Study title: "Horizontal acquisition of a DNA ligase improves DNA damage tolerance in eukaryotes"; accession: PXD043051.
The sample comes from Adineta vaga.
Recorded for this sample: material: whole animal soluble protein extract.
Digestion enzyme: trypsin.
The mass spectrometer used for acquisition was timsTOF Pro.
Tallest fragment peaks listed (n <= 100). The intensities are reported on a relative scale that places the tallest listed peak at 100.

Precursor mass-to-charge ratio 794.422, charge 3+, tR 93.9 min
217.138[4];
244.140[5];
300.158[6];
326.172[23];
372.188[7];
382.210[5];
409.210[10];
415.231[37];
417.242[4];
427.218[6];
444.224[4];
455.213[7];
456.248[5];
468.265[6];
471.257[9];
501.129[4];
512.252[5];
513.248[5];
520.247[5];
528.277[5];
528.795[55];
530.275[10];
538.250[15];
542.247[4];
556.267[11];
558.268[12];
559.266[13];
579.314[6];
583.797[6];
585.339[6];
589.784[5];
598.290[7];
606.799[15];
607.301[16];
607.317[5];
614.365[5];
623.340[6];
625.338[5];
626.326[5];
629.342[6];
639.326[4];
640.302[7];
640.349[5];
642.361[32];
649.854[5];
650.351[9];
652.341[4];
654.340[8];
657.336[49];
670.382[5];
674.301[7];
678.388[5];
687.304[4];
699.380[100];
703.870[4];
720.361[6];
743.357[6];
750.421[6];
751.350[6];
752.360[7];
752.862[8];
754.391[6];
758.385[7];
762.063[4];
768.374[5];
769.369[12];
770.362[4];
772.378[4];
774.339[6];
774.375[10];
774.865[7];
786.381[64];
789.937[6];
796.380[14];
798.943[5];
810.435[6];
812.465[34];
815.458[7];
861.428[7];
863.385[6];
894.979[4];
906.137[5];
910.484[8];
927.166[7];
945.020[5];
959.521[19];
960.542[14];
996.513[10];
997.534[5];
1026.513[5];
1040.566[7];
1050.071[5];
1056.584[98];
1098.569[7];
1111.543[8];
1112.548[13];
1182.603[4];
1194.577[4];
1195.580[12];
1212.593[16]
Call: WSGQVVEPIDTLPFLGLNPGNK
Match probability: 65%
Alternatives: WSGQVVEPLDTLPFLGLNPGNK (confidence 30%)
Leucine and isoleucine cannot be told apart here.
Precursor neutral mass: 2380.244 Da
Ions assigned (top candidate): {"internal VEP": 326.172, "internal SGQV": 372.188, "internal GLNP": 382.210, "y4+": 415.231, "internal PIDT": 427.218, "internal EPID": 455.213, "internal QVVE": 456.248, "y5-NH3+": 512.252, "y10++": 528.795, "a5+": 530.275, "b5+": 558.268, "y11++": 585.339, "y6-NH3+": 625.338, "a6+": 629.342, "b6-H2O+": 639.326, "y6+": 642.361, "b6+": 657.336, "y7+": 699.380, "a7+": 758.385, "b7-H2O+": 768.374, "b7+": 786.381, "y15-NH3++": 789.937, "y8+": 812.465, "b9+": 996.513, "y10+": 1056.584, "b10+": 1111.543, "b11-H2O+": 1194.577, "b11+": 1212.593}